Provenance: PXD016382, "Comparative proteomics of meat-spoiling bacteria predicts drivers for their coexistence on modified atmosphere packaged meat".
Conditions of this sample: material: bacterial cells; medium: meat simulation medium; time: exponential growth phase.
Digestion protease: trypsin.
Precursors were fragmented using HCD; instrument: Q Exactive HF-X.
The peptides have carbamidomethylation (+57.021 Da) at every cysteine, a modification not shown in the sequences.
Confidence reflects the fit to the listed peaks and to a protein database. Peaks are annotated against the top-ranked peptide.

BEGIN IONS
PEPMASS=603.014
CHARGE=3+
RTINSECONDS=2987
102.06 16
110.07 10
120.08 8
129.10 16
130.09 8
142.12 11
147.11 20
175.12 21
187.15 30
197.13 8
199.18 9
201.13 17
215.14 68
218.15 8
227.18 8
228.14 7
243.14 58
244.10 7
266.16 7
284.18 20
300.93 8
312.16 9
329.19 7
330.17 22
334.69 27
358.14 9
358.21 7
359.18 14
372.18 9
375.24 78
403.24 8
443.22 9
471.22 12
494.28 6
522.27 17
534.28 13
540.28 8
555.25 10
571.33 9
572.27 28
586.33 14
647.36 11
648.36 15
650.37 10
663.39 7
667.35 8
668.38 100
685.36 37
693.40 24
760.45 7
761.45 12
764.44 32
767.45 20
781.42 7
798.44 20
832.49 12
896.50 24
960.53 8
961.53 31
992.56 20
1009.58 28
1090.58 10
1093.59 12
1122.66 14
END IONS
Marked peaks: y1 (147.11), y2 (284.18), y5 (571.33), y6 (668.38), y6(2+) (334.69), y7 (767.45), y8 (896.50), y9 (1009.58), y10 (1122.66), b2 (215.14), b3 (330.17), b5 (572.27), b6 (685.36), b7 (798.44), y1-H2O (129.10), y1-NH3 (130.09), y2-H2O (266.16), y6-H2O (650.37), y9-NH3 (992.56), b2-H2O (197.13), b3-H2O (312.16), b5-NH3 (555.25), b6-H2O (667.35), b7-NH3 (781.42), a2 (187.15), int II-CO (199.18), int SL (201.13), int II (227.18), int NI (228.14), int IE (243.14), int DQ (244.10), int DQN (358.14), int DQNI (471.22), int PSSLH (522.27), immonium E (102.06), immonium H (110.07)
First choice: ITDQNIIIEVPSSLHK
ID confidence: 99%
Other contenders: none found
Calculated mass: 1805.9887 Da
Share of listed intensity explained: 64%
Backbone bonds with an ion: 11 of 15
Protein: Chromosomal replication initiator protein DnaA (dnaA, A0AAW8RA95)
Location: 36-51
Taxon: Carnobacterium divergens